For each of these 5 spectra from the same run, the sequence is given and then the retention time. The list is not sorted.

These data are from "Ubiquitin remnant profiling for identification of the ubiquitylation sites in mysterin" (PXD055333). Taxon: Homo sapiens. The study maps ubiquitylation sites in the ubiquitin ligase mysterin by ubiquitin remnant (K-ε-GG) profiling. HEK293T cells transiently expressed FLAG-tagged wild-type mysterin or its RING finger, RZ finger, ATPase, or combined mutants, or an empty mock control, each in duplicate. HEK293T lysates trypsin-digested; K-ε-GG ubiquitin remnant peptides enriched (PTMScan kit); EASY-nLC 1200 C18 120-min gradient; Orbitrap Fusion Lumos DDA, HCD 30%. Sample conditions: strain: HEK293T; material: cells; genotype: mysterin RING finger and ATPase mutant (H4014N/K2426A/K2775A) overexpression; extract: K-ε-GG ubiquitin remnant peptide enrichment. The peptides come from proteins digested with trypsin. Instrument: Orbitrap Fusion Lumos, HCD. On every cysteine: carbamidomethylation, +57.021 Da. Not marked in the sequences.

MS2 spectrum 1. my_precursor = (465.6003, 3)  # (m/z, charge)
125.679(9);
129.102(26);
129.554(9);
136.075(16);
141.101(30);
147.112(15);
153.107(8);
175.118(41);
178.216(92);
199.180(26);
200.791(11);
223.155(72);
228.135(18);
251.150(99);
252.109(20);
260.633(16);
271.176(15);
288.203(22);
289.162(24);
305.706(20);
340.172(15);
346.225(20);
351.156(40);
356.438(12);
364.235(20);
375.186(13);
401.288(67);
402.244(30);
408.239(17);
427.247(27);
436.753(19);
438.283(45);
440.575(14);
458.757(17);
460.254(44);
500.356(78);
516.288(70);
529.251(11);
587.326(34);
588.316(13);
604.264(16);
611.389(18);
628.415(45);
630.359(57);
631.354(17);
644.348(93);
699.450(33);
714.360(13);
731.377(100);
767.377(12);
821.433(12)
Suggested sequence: HNK[+114.0429]TTAQVLIR (high, 99%)
Peaks accounted for: 175.118 is y1, 252.109 is b2, 271.176 is y2-NH3, 288.203 is y2, 375.186 is b6-H2O++, 401.288 is y3, 500.356 is y4, 611.389 is y5-NH3, 628.415 is y5, 699.450 is y6, 767.377 is b6
RT (min): 37.8

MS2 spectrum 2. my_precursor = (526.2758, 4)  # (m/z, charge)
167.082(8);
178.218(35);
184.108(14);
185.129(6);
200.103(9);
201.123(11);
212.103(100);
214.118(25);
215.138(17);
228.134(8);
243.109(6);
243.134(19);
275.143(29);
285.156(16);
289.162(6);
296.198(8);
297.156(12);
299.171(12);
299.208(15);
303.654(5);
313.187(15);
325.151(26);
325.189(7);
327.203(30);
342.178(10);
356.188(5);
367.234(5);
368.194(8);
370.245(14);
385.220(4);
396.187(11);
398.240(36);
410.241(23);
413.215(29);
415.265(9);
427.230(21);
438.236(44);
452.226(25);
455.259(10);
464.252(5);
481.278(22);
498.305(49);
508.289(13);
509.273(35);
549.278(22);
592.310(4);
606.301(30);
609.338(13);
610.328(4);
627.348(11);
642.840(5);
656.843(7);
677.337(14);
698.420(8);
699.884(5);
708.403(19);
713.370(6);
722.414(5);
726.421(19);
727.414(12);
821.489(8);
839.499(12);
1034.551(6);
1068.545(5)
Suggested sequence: LEVEK[+114.0429]AFHPFIAGPYNR (high, 99%)
Peaks accounted for: 215.138 is a2, 243.134 is b2, 275.143 is y4++, 289.162 is y2, 303.654 is y5++, 452.226 is y3, 549.278 is y4, 606.301 is y5, 656.843 is b10++, 677.337 is y6, 1034.551 is y9, 1068.545 is b8
RT (min): 71.3

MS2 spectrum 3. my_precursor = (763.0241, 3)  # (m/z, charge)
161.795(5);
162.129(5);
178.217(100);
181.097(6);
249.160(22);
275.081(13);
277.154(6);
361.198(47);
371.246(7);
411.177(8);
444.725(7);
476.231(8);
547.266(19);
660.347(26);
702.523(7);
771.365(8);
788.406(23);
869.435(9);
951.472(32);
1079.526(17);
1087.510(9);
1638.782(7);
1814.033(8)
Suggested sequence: LYCNVDSNK[+114.0429]QYQLADWR (high, 99%)
Peaks accounted for: 249.160 is a2, 275.081 is int(CN), 277.154 is b2, 361.198 is y2, 476.231 is y3, 547.266 is y4, 660.347 is y5, 788.406 is y6, 951.472 is y7, 1079.526 is y8
RT (min): 65.3

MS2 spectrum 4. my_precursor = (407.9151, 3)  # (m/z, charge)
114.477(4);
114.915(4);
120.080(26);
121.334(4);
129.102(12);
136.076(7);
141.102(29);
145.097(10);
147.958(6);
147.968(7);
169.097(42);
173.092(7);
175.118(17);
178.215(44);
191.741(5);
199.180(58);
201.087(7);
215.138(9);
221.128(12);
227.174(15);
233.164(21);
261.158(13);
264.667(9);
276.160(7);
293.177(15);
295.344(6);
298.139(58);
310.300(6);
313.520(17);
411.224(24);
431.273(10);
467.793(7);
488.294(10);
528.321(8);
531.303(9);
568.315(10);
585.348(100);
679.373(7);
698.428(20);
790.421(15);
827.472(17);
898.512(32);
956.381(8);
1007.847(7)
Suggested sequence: LLPAELPAK[+114.0429]R (high, 99%)
Peaks accounted for: 175.118 is y1, 199.180 is a2, 227.174 is b2, 293.177 is y4++, 298.139 is int(PAE), 411.224 is int(LPAE), 488.294 is y3, 568.315 is y4-NH3, 585.348 is y4, 698.428 is y5, 827.472 is y6, 898.512 is y7
RT (min): 52.5

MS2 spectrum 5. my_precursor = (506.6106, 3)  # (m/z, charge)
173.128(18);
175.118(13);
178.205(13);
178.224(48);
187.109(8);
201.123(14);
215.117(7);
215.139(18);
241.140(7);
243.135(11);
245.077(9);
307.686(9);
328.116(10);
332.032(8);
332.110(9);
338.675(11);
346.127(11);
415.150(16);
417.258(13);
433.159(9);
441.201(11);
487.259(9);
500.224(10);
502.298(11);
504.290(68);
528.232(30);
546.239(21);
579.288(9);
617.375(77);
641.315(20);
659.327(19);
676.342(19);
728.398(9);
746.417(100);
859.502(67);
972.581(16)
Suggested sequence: LSDETLLEISK[+114.0429]R (high, 99%)
Peaks accounted for: 173.128 is a2, 175.118 is y1, 201.123 is b2, 215.139 is int(TL), 243.135 is int(LE), 245.077 is int(DE), 328.116 is int(DET-H2O), 332.110 is int(SDE), 346.127 is int(DET), 417.258 is y2, 433.159 is int(SDET), 487.259 is y3-NH3, 504.290 is y3, 528.232 is b5-H2O, 546.239 is b5, 617.375 is y4, 641.315 is b6-H2O, 659.327 is b6, 746.417 is y5, 859.502 is y6, 972.581 is y7
RT (min): 63.4